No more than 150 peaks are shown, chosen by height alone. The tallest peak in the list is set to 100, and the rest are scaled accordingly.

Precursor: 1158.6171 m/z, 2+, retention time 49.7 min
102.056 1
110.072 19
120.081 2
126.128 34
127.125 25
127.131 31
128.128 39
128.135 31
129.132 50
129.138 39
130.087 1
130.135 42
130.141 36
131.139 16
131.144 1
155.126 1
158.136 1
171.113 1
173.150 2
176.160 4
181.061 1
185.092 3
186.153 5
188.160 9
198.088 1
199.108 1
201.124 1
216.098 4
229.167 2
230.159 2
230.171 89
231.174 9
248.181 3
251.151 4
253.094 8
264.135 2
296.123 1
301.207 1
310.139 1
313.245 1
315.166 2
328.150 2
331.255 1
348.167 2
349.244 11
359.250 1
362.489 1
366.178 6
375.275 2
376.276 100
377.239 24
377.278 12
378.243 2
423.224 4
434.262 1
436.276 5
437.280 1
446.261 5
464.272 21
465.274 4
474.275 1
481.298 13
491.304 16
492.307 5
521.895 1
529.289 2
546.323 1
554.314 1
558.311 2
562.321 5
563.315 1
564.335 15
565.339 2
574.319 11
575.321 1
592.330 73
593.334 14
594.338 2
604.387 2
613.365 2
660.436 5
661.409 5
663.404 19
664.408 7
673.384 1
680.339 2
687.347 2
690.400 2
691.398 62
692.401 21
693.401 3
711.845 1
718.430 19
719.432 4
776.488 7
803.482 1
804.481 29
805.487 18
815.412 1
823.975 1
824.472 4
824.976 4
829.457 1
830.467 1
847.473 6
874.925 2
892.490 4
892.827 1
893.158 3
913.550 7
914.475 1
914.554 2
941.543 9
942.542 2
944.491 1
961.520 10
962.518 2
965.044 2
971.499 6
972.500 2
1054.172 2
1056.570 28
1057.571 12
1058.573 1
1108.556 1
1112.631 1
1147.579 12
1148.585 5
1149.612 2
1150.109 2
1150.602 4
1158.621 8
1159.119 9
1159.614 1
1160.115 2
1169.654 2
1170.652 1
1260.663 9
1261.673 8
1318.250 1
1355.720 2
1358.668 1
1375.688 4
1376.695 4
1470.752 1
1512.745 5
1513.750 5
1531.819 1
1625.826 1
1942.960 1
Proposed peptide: [TMT6plex]-FSQVLHDIGENEGGIDK[TMT6plex]
Probability correct: 0.99
Modified residues: a TMT 6/10/11-plex tag on the N-terminus and a TMT 6/10/11-plex tag on K17; Molecular formula: C96[13C]8H164N24[15N]2O33; Precursor error: +1.4 ppm; Explained intensity: 89%; Bonds covered: 15 of 16; Observed mass: 2315.220 Da
Peaks accounted for:
ion	m/z
y1 +K[TMT6plex]	376.276
y2 +D	491.304
y3 +I	604.387
y4 +G	661.409
y5 +G	718.430
y6 +E	847.473
y7 +N	961.520
y9 +GE	1147.579
y10 +I	1260.663
y11 +D	1375.688
y12 +H	1512.745
y13 +L	1625.826
b1 +[TMT6plex]-F	377.239
b2 +S	464.272
b3 +Q	592.330
b4 +V	691.398
b5 +L	804.481
b6 +H	941.543
b7 +D	1056.570
b8 +I	1169.654
b10 +GE	1355.720
y1-NH3	359.250
y2-NH3	474.275
y6-H2O	829.457
y7-NH3	944.491
y11-NH3	1358.668
b2-H2O	446.261
b3-H2O	574.319
b4-H2O	673.384
a1	349.244
a2	436.276
a3	564.335
a4	663.404
a5	776.488
a6	913.550
precursor-H2O^2	1149.612
precursor^2	1158.621
int IG	171.113
int SQ-H2O	198.088
int SQ	216.098
int LH	251.151
int HD	253.094
int SQV	315.166
int LHD	366.178
imm. E	102.056
imm. H	110.072
imm. F	120.081
cleaved tag	230.171
tag reporter	126.128
tag reporter	127.125
tag reporter	127.131
tag reporter	128.128
tag reporter	128.135
tag reporter	129.132
tag reporter	129.138
tag reporter	130.135
tag reporter	130.141
tag reporter	131.139
tag reporter	131.144
cleaved tag+i	231.174
y1+i	377.278
b1+i	378.243
a2+i	437.280
b2+i	465.274
y2+i	492.307
a3+i	565.339
b3-H2O+i	575.321
b3+i	593.334
b3+2i	594.338
a4+i	664.408
b4+i	692.401
b4+2i	693.401
y5+i	719.432
b5+i	805.487
a6+i	914.554
b6+i	942.542
y7+i	962.518
b7+i	1057.571
b7+2i	1058.573
y9+i	1148.585
precursor-H2O^2+i	1150.109
precursor-H2O^2+2i	1150.602
precursor^2+i	1159.119
precursor^2+2i	1159.614
precursor^2+3i	1160.115
b8+i	1170.652
y10+i	1261.673
y11+i	1376.695
y12+i	1513.750

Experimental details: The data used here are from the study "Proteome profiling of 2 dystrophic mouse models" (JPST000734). The biological source of the sample is Mus musculus. Experimental condition: strain: C57BL/6 background; material: tibialis anterior muscle; health: mixed: healthy and Duchenne muscular dystrophy models; multiplexed genotypes: wild type, mdx, mdx52 (3 mice each); fraction: IEF fraction 41. The peptides come from proteins digested with trypsin. Fragmentation was carried out by HCD, with Q Exactive as the instrument.